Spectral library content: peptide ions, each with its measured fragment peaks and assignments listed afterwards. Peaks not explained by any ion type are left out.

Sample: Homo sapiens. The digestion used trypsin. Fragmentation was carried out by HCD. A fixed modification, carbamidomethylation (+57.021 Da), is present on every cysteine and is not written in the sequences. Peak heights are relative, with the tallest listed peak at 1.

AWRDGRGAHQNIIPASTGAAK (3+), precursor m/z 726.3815
110.072[0.17] "imm. H", 129.102[0.68] "y1-H2O", 130.086[0.28] "y1-NH3", 147.113[0.53] "y1", 200.140[0.07] "y2-H2O", 218.150[0.40] "y2", 289.188[0.06] "y3", 346.209[0.16] "y4"
447.255[0.12] "y5", 485.236[0.04] "int(PASTGA)", 529.252[0.15] "b4", 534.291[0.07] "y6", 559.763[0.04] "b10-NH3++", 605.315[0.07] "y7", 616.793[0.05] "b11-NH3++", 625.304[0.04] "b11++"
673.334[0.07] "b12-NH3++", 681.841[0.18] "b12++", 702.378[1.00] "y8", 720.383[0.05] "precursor-H2O+++", 720.710[0.15] "precursor-NH3+++", 729.869[0.07] "b13-NH3++", 738.382[0.62] "b13++", 815.462[0.32] "y9"
822.426[0.05] "b15++", 856.939[0.07] "b16-H2O++", 928.543[0.07] "y10", 944.981[0.21] "b18++", 980.501[0.30] "b19++", 1007.501[0.05] "b9", 1016.014[0.06] "b20++", 1042.587[0.06] "y11"
Probability: 99%

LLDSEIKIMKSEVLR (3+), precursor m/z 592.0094
102.055[0.08] "imm. E", 175.119[0.18] "y1", 189.088[0.05] "int(SE-CO)", 199.180[1.00] "a2", 217.081[0.07] "int(SE)", 227.175[0.21] "b2", 242.186[0.09] "int(IK)", 314.096[0.23] "int(DSE-H2O)"
332.107[0.29] "int(DSE)", 445.192[0.17] "int(LDSE)", 552.329[0.16] "y9++", 603.340[0.28] "y5", 608.868[0.19] "y10++", 716.910[0.35] "y12++", 731.436[0.20] "y6", 765.415[0.19] "y13-H2O++"
774.425[0.86] "y13++", 830.960[0.40] "y14++", 862.480[0.57] "y7", 975.565[0.43] "y8", 1103.641[0.21] "y9"
Probability: 99%

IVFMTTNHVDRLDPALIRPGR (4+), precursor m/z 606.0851
104.053[0.04] "imm. M", 110.072[0.20] "imm. H", 120.081[0.25] "imm. F", 141.102[0.02] "int(PA-CO)", 155.082[0.02] "int(PG)", 169.097[0.03] "int(PA)", 175.119[0.07] "y1", 185.165[0.42] "a2"
199.181[0.04] "int(LI-CO)", 213.160[0.21] "b2", 219.150[0.04] "int(VF-CO)", 227.176[0.02] "int(LI)", 247.145[0.02] "int(VF)", 251.121[0.09] "int(FM-CO)", 279.117[0.03] "int(FM)", 329.195[0.02] "y3"
360.228[0.03] "b3", 385.219[0.02] "int(DRL)", 431.767[0.02] "y8-NH3++", 440.280[1.00] "y8++", 576.993[0.02] "y15+++", 610.675[0.06] "y16+++", 632.390[0.04] "y11++", 644.358[0.26] "y17+++"
688.038[0.21] "y18+++", 737.061[0.48] "y19+++", 770.085[0.06] "y20+++", 770.418[0.09] "y20+++ isotope", 862.527[0.02] "y8-NH3", 879.554[0.07] "y8", 966.032[0.02] "y17++"
Probability: 99%

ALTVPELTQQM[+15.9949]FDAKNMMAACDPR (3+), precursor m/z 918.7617
101.071[0.02] "imm. Q", 120.081[0.02] "imm. F", 157.133[0.15] "a2", 173.128[0.08] "int(TV-CO)", 175.119[0.08] "y1", 185.128[0.16] "b2", 197.128[0.01] "int(VP)", 199.108[0.02] "int(PE-CO)"
201.124[0.02] "int(TV)", 227.102[0.10] "int(PE)", 254.162[0.01] "y2-H2O", 268.165[0.41] "b3-H2O", 272.172[1.00] "y2", 286.176[0.26] "b3", 340.188[0.04] "int(PEL)", 358.171[0.01] "int(TQQ)"
367.234[0.13] "b4-H2O", 618.267[0.02] "y5", 689.303[0.03] "y6", 820.339[0.03] "y7", 897.423[0.01] "precursor-CH4SO+++", 1065.427[0.03] "y9", 1177.016[0.02] "y20-NH3++", 1193.522[0.02] "y10"
1379.578[0.02] "y12"
Probability: 98%